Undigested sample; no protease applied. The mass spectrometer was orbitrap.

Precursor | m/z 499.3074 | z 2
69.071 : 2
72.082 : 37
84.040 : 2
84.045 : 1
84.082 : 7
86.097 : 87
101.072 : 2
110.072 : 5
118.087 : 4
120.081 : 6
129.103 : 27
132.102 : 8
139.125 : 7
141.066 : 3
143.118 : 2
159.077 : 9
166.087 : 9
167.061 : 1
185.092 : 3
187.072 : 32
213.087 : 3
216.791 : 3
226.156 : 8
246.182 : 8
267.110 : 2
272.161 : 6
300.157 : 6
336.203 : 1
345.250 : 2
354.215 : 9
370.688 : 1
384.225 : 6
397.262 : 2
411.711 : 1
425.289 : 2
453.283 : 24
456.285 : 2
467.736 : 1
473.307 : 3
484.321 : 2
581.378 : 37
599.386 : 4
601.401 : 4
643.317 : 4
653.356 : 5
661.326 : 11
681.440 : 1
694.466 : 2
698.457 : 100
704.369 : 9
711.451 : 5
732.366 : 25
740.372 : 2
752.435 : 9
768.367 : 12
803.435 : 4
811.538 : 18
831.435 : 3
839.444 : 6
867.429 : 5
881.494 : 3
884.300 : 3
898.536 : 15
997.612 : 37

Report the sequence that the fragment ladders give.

For precursor m/z 499.3074 and charge 2+: neutral mass 996.600 Da.

The y ladder begins at 19.018 (water plus a proton) and is read from the C-terminus:
y1 118.087: +99.069 = V
y2 246.182: +128.095 = K
y3 345.250: +99.068 = V
y4 473.307: +128.057 = Q
y5 601.401: +128.094 = K
y6 698.457: +97.056 = P
y7 811.538: +113.081 = L/I
Final y -> MH+: 186.07 = maybe W, or A + D, or E + G; order not shown

b series | from N-terminus | start H+ (1.007):
b? 187.072: +186.065 = maybe W, or A + D, or E + G; order not shown
b? 300.157: +113.085 = L/I
b? 653.356: +353.199 = unidentified residues
b? 752.435: +99.079 = V
What remains between the final b ion and the whole peptide (MH+, less water)? 227.16 = maybe K + V; order not shown

Reading, N- to C-terminus: [186.065 Da]LPKQVKV (unresolved stretches are given as masses). Mass does not tell L from I, so L stands for either.

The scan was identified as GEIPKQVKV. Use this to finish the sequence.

The gap of 186.065 is GE, calculated 186.064.
Total: 996.597 Da calculated, 996.600 Da from the precursor.

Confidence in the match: 99%
Marked peaks:
72.08	imm V
84.05	imm E-H2O
84.08	imm K-NH3
86.10	imm L/I
101.07	imm Q
118.09	y1+
159.08	a2+
187.07	b2+
226.16	int PK
246.18	y2+
272.16	a3+
300.16	b3+
345.25	y3+
354.22	int PKQ
453.28	int PKQV
456.29	y4-NH3+
473.31	y4+
581.38	int PKQVK
601.40	y5+
653.36	b6+
681.44	y6-NH3+
698.46	y6+
752.44	b7+
811.54	y7+
997.61	precursor+